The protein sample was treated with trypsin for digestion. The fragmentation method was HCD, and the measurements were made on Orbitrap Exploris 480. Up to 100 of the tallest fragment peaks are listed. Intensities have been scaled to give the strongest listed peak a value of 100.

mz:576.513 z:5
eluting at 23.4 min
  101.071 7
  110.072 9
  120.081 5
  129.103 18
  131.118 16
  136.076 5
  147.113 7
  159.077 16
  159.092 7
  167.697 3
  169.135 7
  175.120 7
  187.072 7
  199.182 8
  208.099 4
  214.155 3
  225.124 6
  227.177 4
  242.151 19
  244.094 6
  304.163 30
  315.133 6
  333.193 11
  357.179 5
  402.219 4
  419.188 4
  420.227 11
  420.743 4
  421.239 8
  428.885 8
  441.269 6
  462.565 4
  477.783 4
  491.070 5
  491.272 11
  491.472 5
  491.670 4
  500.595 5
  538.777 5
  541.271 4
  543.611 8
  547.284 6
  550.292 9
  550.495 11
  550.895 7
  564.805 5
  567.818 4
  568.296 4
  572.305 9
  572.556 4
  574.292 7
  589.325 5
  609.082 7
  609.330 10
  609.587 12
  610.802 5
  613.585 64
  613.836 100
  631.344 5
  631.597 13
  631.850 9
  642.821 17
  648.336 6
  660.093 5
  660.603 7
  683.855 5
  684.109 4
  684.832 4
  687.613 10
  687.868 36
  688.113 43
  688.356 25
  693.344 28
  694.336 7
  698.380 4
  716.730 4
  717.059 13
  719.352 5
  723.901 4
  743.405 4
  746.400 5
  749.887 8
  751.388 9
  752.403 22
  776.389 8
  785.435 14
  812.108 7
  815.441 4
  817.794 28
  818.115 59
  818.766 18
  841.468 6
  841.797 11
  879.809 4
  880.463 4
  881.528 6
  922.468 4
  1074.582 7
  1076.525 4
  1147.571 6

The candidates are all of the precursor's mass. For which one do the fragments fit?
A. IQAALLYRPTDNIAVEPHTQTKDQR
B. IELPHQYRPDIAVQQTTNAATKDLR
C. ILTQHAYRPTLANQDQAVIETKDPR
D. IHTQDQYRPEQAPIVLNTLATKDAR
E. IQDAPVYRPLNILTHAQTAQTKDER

Option E, IQDAPVYRPLNILTHAQTAQTKDER. The number of matched b and y ions is 4 for A, 3 for B, 3 for C, 2 for D and 21 for E.

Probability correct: 0.99
Marked peaks:
* 175.12 = y1
* 304.16 = y2
* 419.19 = y3
* 547.28 = y4
* 648.34 = y5
* 776.39 = y6
* 1076.53 = y9
* 538.78 = y9^2
* 1147.57 = y10
* 574.29 = y10^2
* 642.82 = y11^2
* 428.89 = y11^3
* 693.34 = y12^2
* 462.57 = y12^3
* 749.89 = y13^2
* 752.40 = y19^3
* 785.44 = y20^3
* 841.47 = y22^3
* 879.81 = y23^3
* 242.15 = b2
* 357.18 = b3
* 684.83 = y12-NH3^2
* 225.12 = b2-NH3
* 214.16 = a2
* 315.13 = QDA internal
* 101.07 = immonium Q
* 110.07 = immonium H
* 136.08 = immonium Y
* 841.80 = y22^3 M+1